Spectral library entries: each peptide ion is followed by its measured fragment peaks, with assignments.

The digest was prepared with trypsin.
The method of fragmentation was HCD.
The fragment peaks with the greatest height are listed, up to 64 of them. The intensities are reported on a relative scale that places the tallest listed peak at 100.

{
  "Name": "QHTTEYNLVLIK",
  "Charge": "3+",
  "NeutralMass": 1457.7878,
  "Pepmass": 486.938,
  "mass": [159.078, 159.093, 169.135, 173.129, 175.120, 185.166, 191.120, 199.181, 200.141, 201.124, 204.479, 213.160, 226.156, 227.176, 228.135, 233.165, 245.077, 248.115, 249.100, 260.198, 266.126, 314.212, 326.245, 327.204, 327.642, 346.178, 350.147, 373.284, 389.158, 433.182, 440.296, 468.223, 472.353, 473.350, 561.242, 562.229, 579.255, 580.242, 585.436, 589.370, 597.266, 602.354, 699.473, 702.454, 745.401, 760.317, 860.440, 874.372, 1013.503],
  "rel": [13, 17, 12, 30, 18, 45, 19, 46, 14, 39, 12, 56, 15, 36, 32, 15, 16, 19, 36, 100, 39, 14, 30, 27, 13, 17, 20, 82, 14, 24, 16, 18, 66, 14, 17, 26, 51, 27, 47, 54, 41, 14, 37, 22, 13, 15, 19, 18, 14],
  "label": ["", "", "", "", "", "int(LV-CO)", "", "int(LI-CO)", "int(NL-CO)", "", "", "int(LV)", "", "int(LI)", "int(NL)", "", "", "b2-H2O", "b2-NH3", "y2", "b2", "", "int(LVL)", "int(NLV)", "", "", "b3-NH3", "y3", "", "", "", "b4", "y4", "", "", "", "b5-H2O", "b5-NH3", "y5", "", "b5", "", "y6", "", "", "", "", "b7", ""]
}
Match probability: 99%

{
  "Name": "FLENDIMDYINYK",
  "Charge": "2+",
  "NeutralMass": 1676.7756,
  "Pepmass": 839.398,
  "mass": [160.581, 183.149, 193.097, 199.108, 201.122, 210.024, 214.082, 214.120, 221.092, 221.129, 227.103, 228.135, 233.164, 261.159, 262.155, 290.113, 308.125, 324.155, 341.111, 359.121, 375.201, 419.171, 424.218, 426.196, 463.226, 472.209, 514.799, 542.641, 649.007, 662.364, 681.407, 700.362, 815.392, 822.464, 946.438, 947.419, 959.520, 972.510, 973.524, 974.509, 985.013, 1027.584, 1028.593, 1029.591, 1055.057, 1059.515, 1093.988, 1099.068, 1156.629, 1170.605, 1174.538, 1237.627, 1253.672, 1254.683, 1255.682, 1289.595, 1417.613, 1418.639],
  "rel": [7, 10, 20, 19, 9, 7, 13, 15, 26, 9, 19, 17, 100, 38, 10, 50, 35, 8, 15, 8, 10, 10, 29, 9, 13, 10, 13, 10, 9, 8, 8, 13, 17, 8, 34, 13, 15, 21, 67, 8, 9, 14, 19, 21, 12, 15, 8, 10, 12, 12, 8, 10, 11, 26, 57, 12, 18, 10],
  "label": ["", "", "", "", "", "", "", "", "", "", "", "", "a2", "b2", "", "", "", "", "", "int(END)", "", "", "y3", "", "", "", "", "", "", "", "", "y5", "y6", "", "y7", "", "", "", "", "", "", "", "", "", "", "y8", "", "", "", "", "y9", "", "", "", "", "", "y11", ""]
}
Match probability: 99%

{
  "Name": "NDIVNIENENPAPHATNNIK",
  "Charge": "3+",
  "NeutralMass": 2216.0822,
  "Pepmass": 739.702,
  "mass": [169.097, 184.072, 185.166, 200.140, 201.123, 202.083, 212.067, 213.051, 213.160, 214.118, 226.083, 228.135, 230.078, 244.093, 260.197, 297.157, 298.140, 315.167, 325.151, 326.136, 327.203, 343.162, 357.178, 358.137, 373.136, 397.208, 442.231, 447.742, 469.173, 511.252, 531.790, 539.244, 556.277, 588.808, 589.329, 600.262, 653.330, 660.364, 710.360, 712.415, 723.381, 731.343, 748.375, 765.872, 766.366, 774.880, 797.418, 831.409, 831.921, 877.461, 888.438, 894.479, 916.453, 929.464, 937.984, 965.529, 1045.547, 1062.571, 1176.619, 1305.652, 1403.654, 1419.693, 1531.728, 1548.759],
  "rel": [4, 12, 10, 19, 6, 20, 4, 4, 5, 19, 7, 9, 100, 14, 4, 4, 10, 11, 8, 7, 9, 86, 7, 5, 4, 6, 9, 8, 4, 4, 10, 5, 4, 4, 13, 7, 4, 11, 9, 10, 21, 4, 6, 4, 10, 16, 6, 8, 4, 6, 10, 66, 5, 5, 9, 9, 4, 61, 16, 6, 4, 8, 6, 5],
  "label": ["int(PA)", "", "int(IV-CO)", "int(NI-CO)", "", "a2", "b2-H2O", "b2-NH3", "int(IV)", "int(VN)", "int(EN-H2O)", "int(NI)", "b2", "int(EN)", "y2", "", "", "a3", "b3-H2O", "b3-NH3", "int(IVN)", "b3", "int(NIE)", "int(NEN)", "int(ENE)", "", "b4", "y8^2+", "", "", "y10^2+", "b5-NH3", "b5", "y11^2+", "y5", "", "y12^2+", "y6", "y13^2+", "", "", "", "", "y14-H2O^2+", "y14-NH3^2+", "y14^2+", "y7", "y15^2+", "", "y8-NH3", "y16^2+", "y8", "", "y17-NH3^2+", "y17^2+", "y9", "y10-NH3", "y10", "y11", "y12", "b13-NH3", "y13", "y14-NH3", "y14"]
}
Match probability: 99%